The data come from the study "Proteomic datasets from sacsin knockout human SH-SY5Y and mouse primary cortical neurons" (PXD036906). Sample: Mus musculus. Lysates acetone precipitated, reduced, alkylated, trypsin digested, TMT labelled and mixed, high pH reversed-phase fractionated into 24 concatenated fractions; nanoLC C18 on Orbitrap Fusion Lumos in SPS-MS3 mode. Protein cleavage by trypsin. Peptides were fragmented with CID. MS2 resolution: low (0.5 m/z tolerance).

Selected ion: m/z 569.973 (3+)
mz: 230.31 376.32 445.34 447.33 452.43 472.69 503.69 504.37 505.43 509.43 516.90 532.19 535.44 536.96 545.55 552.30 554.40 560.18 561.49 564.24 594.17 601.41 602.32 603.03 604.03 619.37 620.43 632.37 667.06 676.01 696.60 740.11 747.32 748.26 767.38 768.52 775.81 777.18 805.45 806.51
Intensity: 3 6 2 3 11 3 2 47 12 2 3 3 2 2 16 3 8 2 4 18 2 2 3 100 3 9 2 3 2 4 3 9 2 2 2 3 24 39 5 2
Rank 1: [+229.1629]-SQSSQRGEDGAK[+229.1629]
Assignment confidence: 0.99
PTMs: a TMT 6/10/11-plex tag on the N-terminus and a TMT 6/10/11-plex tag on K12
Elemental formula: C63[13C]8H120N20[15N]2O26
Monoisotopic mass: 1706.8953 Da
Explained intensity: 65%
Bond coverage: 8 of 11
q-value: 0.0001
Source protein: Adenylate kinase isoenzyme 5 (Ak5, Q920P5)
Location: 501-512
Species: Mus musculus
Explained peaks: 376.32 is y1, 445.34 is b2, 447.33 is y2, 452.43 is b6++, 504.37 is y3, 505.43 is y3 isotope, 532.19 is b3, 545.55 is y8++ or b8++, 564.24 is precursor-H2O+++, 603.03 is b9++, 619.37 is y4 or b4, 632.37 is y10++, 667.06 is b11++, 696.60 is y11++, 747.32 is b5, 805.45 is y6, 806.51 is y6 isotope